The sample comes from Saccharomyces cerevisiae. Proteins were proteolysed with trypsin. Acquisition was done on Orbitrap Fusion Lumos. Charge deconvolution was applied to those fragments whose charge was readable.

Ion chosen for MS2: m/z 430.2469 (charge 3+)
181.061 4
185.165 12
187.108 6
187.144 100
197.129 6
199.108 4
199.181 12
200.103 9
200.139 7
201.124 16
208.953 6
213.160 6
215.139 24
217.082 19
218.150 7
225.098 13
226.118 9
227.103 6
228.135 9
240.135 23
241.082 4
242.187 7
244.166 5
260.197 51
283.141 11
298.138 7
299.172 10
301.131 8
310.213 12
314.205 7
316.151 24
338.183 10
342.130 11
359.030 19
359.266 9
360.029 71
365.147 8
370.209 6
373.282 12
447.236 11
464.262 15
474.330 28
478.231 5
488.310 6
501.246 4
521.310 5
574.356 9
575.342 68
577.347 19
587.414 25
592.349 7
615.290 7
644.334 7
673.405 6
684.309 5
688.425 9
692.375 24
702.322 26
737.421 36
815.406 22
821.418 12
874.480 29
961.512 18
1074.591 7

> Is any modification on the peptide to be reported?
None.

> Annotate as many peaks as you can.
187.14 is y3(2+); 197.13 is b2-H2O; 215.14 is b2; 242.19 is y2-H2O; 244.17 is y4(2+); 260.20 is y2; 310.21 is b3-H2O; 338.18 is internal LSH; 365.15 is internal YSN; 373.28 is y3; 478.23 is internal YSNL; 501.25 is internal LSHY; 574.36 is y5; 737.42 is y6; 874.48 is y7; 961.51 is y8; 1074.59 is y9

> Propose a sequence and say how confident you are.
TLLSHYSNLLK (99%)

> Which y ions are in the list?
y2, y3, y4, y5, y6, y7, y8 and y9.